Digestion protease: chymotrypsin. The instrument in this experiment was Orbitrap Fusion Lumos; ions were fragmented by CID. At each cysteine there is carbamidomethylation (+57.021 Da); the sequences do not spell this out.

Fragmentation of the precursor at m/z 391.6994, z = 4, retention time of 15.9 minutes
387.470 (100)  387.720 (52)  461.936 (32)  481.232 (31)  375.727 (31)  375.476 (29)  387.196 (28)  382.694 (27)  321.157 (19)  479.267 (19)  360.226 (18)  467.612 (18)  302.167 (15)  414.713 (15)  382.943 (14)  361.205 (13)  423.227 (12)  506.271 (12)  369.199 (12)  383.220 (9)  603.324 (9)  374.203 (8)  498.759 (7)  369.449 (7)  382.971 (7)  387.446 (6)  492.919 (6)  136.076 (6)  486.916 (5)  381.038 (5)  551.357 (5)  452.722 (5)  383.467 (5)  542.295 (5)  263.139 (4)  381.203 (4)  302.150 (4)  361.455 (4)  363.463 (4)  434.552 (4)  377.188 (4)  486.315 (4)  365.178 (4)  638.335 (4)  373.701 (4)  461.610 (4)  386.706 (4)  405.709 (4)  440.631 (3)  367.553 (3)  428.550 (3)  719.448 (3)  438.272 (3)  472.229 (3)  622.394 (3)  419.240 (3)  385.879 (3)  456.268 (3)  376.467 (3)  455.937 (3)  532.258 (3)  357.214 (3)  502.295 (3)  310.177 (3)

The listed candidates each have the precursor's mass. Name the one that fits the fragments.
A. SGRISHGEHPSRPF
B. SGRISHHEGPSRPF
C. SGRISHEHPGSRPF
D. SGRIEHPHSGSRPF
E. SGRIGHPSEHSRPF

Candidate B. Matches (b and y ions) = 11 for A, 13 for B, 9 for C, 5 for D and 6 for E.

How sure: high, 99%
Fragment annotation:
263.14 y(2)
302.15 b(8)^3
302.17 y(5)^2
321.16 b(9)^3
387.20 parent-H2O^4
387.45 parent-NH3^4
419.24 y(3)
434.55 b(12)^3
452.72 b(8)^2
472.23 b(9)-H2O^2
481.23 b(9)^2
492.92 y(13)^3
506.27 y(4)
532.26 y(9)^2
603.32 y(5)
638.34 b(6)
Apparently also in the isolation window: KERTGSSVPAIKKY/4 at m/z 391.73, with y(2) 310.18, y(3) 438.27, y(4) 551.36, y(5) 622.39, y(6) 719.45